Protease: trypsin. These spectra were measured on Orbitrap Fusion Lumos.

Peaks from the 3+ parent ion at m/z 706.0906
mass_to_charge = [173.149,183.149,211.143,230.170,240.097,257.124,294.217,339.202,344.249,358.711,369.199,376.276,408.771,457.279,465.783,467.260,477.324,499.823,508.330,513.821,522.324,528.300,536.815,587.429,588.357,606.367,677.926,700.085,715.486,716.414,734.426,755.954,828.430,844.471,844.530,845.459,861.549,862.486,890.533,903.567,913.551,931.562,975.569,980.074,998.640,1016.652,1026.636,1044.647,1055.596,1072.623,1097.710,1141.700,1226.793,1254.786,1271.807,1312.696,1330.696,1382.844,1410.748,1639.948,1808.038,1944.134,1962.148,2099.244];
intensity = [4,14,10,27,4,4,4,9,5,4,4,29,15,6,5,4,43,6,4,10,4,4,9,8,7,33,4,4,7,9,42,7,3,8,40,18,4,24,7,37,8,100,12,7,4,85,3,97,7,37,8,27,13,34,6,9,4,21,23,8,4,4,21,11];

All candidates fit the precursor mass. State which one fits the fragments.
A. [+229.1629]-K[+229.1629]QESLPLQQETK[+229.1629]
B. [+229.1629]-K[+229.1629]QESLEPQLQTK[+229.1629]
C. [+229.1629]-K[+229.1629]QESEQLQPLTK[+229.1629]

Candidate A. b and y ions matched in the spectrum: 19 for A, 11 for B and 8 for C.

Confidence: almost certain, 99%
Annotated peaks: b4 = 931.562, b5 = 1044.647, a5 = 1016.652, y2 = 477.324, y4 = 734.426, b3 = 844.530, a4 = 903.567, y7 = 1072.623, b7 = 1254.786, y3 = 606.367, y1 = 376.276, tag ion = 230.170, b6 = 1141.700, y5 = 862.486, b8 = 1382.844, y5-17 = 845.459, internal LP-28 = 183.149, a7 = 1226.793, y6 = 975.569, internal LP = 211.143, b5-18^2+ = 513.821, y4-18 = 716.414, internal PLQ = 339.202, y7^2+ = 536.815, y5-18 = 844.471, b1 = 587.429, b4-18 = 913.551, b10 = 1639.948, b9^2+ = 755.954, y3-18 = 588.357, y7-17 = 1055.596, b2 = 715.486, b4-18^2+ = 457.279, internal PLQQ = 467.260, y4-18^2+ = 358.711, internal QQ = 257.124, y7-17^2+ = 528.300, precursor-18^3+ = 700.085, b1^2+ = 294.217, b5-18 = 1026.636